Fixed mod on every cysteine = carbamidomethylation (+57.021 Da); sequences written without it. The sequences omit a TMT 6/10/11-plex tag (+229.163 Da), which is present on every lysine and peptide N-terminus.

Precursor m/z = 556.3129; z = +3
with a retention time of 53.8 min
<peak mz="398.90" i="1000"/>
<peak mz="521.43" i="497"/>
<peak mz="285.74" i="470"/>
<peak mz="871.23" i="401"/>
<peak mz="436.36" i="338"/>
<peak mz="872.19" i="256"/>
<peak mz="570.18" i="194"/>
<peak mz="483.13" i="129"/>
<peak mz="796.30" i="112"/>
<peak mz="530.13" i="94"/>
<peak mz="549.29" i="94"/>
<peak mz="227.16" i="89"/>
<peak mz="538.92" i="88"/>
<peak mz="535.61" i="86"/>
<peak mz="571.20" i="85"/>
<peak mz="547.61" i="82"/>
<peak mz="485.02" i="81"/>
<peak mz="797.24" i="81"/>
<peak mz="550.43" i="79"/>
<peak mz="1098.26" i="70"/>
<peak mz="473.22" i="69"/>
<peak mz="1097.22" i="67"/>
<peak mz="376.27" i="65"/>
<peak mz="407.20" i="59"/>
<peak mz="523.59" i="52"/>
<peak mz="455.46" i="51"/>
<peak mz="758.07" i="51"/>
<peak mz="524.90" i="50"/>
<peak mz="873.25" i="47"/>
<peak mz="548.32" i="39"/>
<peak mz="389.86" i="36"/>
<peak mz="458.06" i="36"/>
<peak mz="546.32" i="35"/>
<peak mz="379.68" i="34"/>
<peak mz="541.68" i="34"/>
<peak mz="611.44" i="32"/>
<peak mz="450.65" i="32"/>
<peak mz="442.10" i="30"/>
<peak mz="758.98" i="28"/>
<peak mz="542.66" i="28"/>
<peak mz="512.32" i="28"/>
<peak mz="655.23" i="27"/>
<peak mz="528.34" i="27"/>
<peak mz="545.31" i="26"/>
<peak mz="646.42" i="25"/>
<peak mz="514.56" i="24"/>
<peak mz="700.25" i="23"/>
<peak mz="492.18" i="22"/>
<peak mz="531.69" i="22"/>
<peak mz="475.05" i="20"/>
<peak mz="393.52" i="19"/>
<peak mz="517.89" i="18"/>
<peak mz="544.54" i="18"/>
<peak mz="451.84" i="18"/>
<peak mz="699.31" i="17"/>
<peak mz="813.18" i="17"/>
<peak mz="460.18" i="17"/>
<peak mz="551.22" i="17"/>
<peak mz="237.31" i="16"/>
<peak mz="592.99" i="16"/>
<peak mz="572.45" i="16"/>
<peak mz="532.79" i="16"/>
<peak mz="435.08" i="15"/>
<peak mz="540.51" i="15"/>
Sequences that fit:
* DQGPMLPEPPK, probability 99%
Modifications: only the fixed ones
Chemical formula: C69[13C]8H125N15[15N]2O21S
Bonds covered: 6 of 10
Protein match: Microtubule-associated protein 6 (Map6, Q7TSJ2)
Residues: 819-829
Protein's organism: Mus musculus
Labelled peaks:
* 285.74 = y3(2+)
* 376.27 = y1
* 379.68 = b5(2+)
* 398.90 = y5(2+)
* 436.36 = b6(2+)
* 485.02 = b7(2+)
* 530.13 = b3
* 549.29 = b8(2+)
* 570.18 = y3
* 571.20 = y3 iso1
* 646.42 = b10(2+)
* 758.07 = b5
* 758.98 = b5 iso1
* 796.30 = y5
* 871.23 = b6
* 872.19 = b6 iso1
* 1097.22 = b8

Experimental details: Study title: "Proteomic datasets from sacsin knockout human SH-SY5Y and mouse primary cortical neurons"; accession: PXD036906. The sample was taken from Mus musculus. Digestion: trypsin. Fragmentation | CID. The fragment scans are low resolution (about ±0.5 m/z).